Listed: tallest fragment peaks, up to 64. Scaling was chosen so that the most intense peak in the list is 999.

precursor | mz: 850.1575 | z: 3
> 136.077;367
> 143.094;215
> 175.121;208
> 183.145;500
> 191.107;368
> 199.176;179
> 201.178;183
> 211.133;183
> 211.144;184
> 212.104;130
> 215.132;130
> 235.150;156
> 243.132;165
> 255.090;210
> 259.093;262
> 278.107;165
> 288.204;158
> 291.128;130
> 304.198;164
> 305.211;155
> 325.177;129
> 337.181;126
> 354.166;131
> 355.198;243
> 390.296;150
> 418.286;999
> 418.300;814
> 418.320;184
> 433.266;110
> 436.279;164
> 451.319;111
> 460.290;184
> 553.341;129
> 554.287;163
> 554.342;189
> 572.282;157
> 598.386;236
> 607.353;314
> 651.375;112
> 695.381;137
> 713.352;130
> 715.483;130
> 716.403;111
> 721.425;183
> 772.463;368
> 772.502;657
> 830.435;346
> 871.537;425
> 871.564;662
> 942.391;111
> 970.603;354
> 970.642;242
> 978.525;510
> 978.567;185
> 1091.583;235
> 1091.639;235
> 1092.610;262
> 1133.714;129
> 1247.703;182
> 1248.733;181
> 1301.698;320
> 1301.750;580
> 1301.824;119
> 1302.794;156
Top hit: (itraq8)-IPTVGVVYNPIIEELFTAIR (prob. 0.99)
Mods: an iTRAQ 8-plex tag on the N-terminus
Theoretical neutral mass: 2547.4619 Da
Mass error: -4.4 ppm
Explained intensity: 37%
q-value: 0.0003
Protein: Inositol-1-monophosphatase (Ahy_A01g000702, A0A445EKY2)
Species: Arachis hypogaea
Fragment annotation: b1 418.300 | b6 871.564 | b5 772.502 | y11 1301.750 | y8 978.525 | imm Y 136.077 | y5 607.353 | internal PTVG 355.198 | b7 970.642 | b3-H2O 598.386 | y1 175.121 | y4 460.290 | y2 288.204 | a1 390.296 | b4 715.483 | internal PTVGVV 553.341 | b8 1133.714 | y11^2+ 651.375

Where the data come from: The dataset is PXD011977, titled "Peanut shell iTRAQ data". The sample was sourced from Arachis hypogaea. Recorded for this sample: run type: fraction series; material: shell; extract: high-pH reversed-phase peptide fraction; itraq channels: mixed treatment conditions. Enzyme: trypsin. Note that the instrument was TripleTOF 5600.